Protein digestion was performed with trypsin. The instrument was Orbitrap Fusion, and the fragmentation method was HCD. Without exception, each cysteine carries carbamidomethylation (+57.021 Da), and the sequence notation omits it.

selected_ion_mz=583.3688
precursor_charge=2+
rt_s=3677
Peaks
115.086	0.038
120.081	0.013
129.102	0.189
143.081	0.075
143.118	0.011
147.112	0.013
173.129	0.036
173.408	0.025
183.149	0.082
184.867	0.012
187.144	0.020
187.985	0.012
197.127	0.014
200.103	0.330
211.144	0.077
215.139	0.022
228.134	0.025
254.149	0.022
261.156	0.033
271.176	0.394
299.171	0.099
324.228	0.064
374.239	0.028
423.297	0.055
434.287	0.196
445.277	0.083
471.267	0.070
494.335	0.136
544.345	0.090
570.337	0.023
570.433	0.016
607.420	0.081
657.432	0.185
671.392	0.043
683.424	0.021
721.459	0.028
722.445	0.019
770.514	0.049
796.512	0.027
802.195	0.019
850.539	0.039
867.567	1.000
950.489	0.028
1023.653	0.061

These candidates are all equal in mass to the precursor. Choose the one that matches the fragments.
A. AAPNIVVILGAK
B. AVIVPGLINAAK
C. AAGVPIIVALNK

C, which is AAGVPIIVALNK. Matched fragment ions of the b and y series: 3 for A, 1 for B and 14 for C.

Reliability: confident
Explained peaks: 147.112: y1, 261.156: y2, 374.239: y3, 445.277: y4, 544.345: y5, 657.432: y6, 770.514: y7, 867.567: y8, 434.287: y8++, 1023.653: y10, 143.081: b2, 200.103: b3, 299.171: b4, 721.459: b8, 129.102: y1-H2O, 850.539: y8-NH3, 115.086: a2, 271.176: a4, 183.149: internal PI-CO, 197.127: internal VP, 211.144: internal PI, 228.134: internal LN, 254.149: internal GVP, 324.228: internal PII, 423.297: internal VPII, 494.335: internal PIIVA, 607.420: internal PIIVAL